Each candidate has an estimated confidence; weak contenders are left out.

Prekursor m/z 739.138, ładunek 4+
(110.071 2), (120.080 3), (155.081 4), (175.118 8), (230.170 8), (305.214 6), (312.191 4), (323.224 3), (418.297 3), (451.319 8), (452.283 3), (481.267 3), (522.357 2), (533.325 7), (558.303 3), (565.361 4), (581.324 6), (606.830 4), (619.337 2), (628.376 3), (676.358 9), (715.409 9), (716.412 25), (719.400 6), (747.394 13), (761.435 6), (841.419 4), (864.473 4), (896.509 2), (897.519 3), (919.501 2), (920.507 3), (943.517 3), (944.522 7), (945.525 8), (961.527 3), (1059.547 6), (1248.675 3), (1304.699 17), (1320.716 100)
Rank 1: (tmtpro)-GEQGAPGPSGFQGLPGPPGPP(ox)GEGGK(tmtpro)
Probability: 40%
Peak annotations:
- 451.319: y1
- 565.361: y3
- 864.473: y6
- 961.527: y7
- 481.267: y7++
- 558.303: y9++
- 606.830: y10++
- 619.337: b3
- 676.358: b4
- 747.394: b5
- 943.517: y7-H2O
- 719.400: a5
- 120.080: imm. F
- 305.214: tag ion

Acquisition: The sample was taken from Mus musculus. Sample details: material: chondrocytes; extract: total protein (unenriched); fraction: 12. Peptides were generated by digestion with trypsin. Data were collected on Orbitrap Fusion Lumos.